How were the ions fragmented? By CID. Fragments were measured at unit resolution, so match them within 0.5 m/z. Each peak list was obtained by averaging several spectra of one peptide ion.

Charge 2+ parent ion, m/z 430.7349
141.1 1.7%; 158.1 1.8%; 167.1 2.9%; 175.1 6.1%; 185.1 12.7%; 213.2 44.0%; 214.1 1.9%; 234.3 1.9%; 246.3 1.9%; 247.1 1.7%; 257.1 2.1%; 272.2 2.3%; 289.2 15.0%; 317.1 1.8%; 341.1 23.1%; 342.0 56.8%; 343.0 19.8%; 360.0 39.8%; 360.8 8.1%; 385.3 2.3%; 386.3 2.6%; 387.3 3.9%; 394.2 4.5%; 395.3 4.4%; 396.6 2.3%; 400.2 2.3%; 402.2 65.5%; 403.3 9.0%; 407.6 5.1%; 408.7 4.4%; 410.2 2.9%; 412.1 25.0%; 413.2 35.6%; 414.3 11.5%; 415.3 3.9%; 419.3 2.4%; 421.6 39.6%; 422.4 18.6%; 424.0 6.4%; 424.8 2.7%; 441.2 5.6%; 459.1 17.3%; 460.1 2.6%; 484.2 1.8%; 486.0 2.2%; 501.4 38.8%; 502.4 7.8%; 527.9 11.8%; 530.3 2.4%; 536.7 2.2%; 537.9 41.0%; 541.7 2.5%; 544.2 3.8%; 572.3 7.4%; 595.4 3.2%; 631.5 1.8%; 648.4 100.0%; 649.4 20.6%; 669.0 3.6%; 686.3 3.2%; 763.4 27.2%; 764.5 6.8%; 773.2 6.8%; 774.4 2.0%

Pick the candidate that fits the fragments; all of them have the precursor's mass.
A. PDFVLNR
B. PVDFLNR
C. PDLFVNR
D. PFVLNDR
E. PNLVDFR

Select A (PDFVLNR). b and y ion matches: 11 for A, 7 for B, 7 for C, 3 for D and 6 for E.

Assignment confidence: very high
Ion assignments: 175.1 = y1+ | 185.1 = a2+ | 213.2 = b2+ | 272.2 = y2-NH3+ | 289.2 = y2+ | 360.0 = b3+ | 385.3 = y3-NH3+ | 402.2 = y3+ | 403.3 = y3+ isotope | 421.6 = precursor-H2O++ | 441.2 = b4-H2O+ | 459.1 = b4+ | 460.1 = b4+ isotope | 501.4 = y4+ | 502.4 = y4+ isotope | 572.3 = b5+ | 648.4 = y5+ | 649.4 = y5+ isotope | 686.3 = b6+ | 763.4 = y6+ | 764.5 = y6+ isotope